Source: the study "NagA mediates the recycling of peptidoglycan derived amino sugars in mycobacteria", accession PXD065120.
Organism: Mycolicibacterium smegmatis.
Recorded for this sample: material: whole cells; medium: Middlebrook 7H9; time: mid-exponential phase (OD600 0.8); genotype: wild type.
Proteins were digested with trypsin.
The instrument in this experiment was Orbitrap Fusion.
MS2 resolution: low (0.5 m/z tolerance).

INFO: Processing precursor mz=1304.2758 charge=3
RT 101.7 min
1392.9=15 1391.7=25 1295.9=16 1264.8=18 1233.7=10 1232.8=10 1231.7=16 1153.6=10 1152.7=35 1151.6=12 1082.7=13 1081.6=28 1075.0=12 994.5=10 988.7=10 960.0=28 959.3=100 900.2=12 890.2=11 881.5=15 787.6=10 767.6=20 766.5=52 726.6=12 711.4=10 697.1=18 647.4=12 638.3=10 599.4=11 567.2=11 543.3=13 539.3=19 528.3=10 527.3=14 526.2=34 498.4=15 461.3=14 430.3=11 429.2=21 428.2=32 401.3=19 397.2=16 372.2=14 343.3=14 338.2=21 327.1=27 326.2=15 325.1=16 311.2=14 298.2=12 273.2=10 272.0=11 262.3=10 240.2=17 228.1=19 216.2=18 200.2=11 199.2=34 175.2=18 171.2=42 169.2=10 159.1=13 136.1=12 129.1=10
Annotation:
mz,ion
175.2,y_1 +R
338.2,y_2 +Y
539.3,y_4 +NS
638.3,y_5 +V
766.5,y_7 +GA
881.5,y_8 +D
994.5,y_9 +L
1081.6,y_10 +S
1152.7,y_11 +A
1391.7,y_14 +PAA
959.3,y_19 2+
199.2,b_2 +VV
327.1,b_3 +Q
599.4,b_6 +SGQ
1151.6,b_21-H2O 2+
171.2,a_2
136.1,immonium Y
159.1,immonium W
767.6,y_7 M+1
1082.7,y_10 M+1
1153.6,y_11 M+1
1392.9,y_14 M+1
Proposed sequence: VVQSGQGADEVFAGYHWYPPMAEPAAASLDGAVNSYR (prob. 90%)
Mods: none | Calculated mass: 3909.8057 Da | Backbone bonds with an ion: 14 of 36 | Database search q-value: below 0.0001 | Protein match: asparagine synthase (glutamine-hydrolyzing) (MSMEI_2532, I7FBU9)